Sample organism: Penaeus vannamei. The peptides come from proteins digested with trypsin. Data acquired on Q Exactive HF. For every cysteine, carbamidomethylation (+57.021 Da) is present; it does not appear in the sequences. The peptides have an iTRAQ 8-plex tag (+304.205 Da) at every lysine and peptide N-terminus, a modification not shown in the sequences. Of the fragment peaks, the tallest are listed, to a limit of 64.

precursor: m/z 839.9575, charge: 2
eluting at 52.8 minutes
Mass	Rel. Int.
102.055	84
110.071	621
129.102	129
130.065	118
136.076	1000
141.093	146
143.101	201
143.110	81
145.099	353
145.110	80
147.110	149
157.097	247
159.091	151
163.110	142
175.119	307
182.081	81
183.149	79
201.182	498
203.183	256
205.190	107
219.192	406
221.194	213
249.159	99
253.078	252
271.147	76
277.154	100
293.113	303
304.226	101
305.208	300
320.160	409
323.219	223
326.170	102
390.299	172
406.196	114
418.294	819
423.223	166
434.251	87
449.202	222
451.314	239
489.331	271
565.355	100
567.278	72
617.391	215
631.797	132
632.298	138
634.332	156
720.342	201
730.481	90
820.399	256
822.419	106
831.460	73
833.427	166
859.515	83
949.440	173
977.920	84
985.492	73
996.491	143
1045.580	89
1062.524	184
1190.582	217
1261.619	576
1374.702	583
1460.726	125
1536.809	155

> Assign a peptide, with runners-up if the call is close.
  LAQIEGELCSVR - 99%

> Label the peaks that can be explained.
imm(E) 102.055 | y1 175.119 | a1 390.299 | b1 418.294 | b2 489.331 | b3 617.391 | y5 634.332 | b4 730.481 | y7 820.399 | b5 859.515 | y8 949.440 | b7 1045.580 | y9 1062.524 | y10 1190.582 | y11 1261.619

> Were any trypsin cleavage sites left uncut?
Zero.

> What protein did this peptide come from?
Putative ribosome-binding protein 1-like isoform X11 (C7M84_012482, A0A423UA04), residues 584 to 595.

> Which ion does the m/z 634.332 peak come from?
At m/z 634.332 the ion is y5, which denotes the last 5 residues (LCSVR), charge 1+.